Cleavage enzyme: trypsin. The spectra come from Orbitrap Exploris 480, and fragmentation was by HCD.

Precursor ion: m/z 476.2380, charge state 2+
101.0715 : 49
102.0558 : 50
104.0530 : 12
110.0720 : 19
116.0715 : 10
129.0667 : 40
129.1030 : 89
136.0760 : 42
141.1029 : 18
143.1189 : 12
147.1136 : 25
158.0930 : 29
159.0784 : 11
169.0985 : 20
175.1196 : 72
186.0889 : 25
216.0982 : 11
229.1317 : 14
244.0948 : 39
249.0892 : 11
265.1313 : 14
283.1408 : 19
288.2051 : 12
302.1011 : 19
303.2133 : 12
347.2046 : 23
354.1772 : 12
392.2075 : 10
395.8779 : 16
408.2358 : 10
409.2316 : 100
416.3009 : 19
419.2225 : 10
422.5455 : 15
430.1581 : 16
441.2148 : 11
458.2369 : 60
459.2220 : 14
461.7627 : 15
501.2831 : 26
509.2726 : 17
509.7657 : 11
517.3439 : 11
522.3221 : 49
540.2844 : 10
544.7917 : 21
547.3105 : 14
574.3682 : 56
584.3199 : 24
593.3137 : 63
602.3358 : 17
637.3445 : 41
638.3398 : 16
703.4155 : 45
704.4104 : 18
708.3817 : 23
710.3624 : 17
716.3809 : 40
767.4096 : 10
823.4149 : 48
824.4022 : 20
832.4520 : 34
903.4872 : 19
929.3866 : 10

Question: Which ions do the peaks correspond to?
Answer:
mz,ion
175.1196,y1
409.2316,y3
522.3221,y4
637.3445,y5
708.3817,y6
823.4149,y7
129.0667,b2
244.0948,b3
430.1581,b5
158.0930,y1-17
392.2075,y3-17
101.0715,a2
216.0982,a3
302.1011,internal-DAD
110.0720,imm. H

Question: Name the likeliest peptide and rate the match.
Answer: {"GADADIPHR": 0.99}